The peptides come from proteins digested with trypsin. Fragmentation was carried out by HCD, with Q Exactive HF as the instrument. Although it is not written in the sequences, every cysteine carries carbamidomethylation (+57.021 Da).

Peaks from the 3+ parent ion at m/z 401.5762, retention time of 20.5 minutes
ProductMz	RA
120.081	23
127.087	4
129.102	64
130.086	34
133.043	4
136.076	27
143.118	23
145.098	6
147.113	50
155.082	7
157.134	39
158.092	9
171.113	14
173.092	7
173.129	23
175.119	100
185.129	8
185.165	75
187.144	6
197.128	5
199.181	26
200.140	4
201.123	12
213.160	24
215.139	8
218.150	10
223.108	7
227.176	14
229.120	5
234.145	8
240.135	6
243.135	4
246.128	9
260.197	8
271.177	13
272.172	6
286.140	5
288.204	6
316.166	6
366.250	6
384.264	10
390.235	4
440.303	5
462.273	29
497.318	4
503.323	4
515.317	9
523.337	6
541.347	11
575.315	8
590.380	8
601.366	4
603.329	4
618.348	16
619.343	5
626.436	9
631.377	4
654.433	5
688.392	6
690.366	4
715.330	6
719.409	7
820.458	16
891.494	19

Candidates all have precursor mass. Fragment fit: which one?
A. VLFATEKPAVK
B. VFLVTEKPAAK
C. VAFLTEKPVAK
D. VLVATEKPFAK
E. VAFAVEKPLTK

VLVATEKPFAK, labeled D.

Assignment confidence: 99%
Fragment annotation: 147.113 (y1) | 218.150 (y2) | 462.273 (y4) | 719.409 (y6) | 820.458 (y7) | 891.494 (y8) | 213.160 (b2) | 129.102 (y1-H2O) | 130.086 (y1-NH3) | 200.140 (y2-H2O) | 201.123 (y2-NH3) | 185.165 (a2) | 316.166 (int PFA) | 120.081 (immonium F)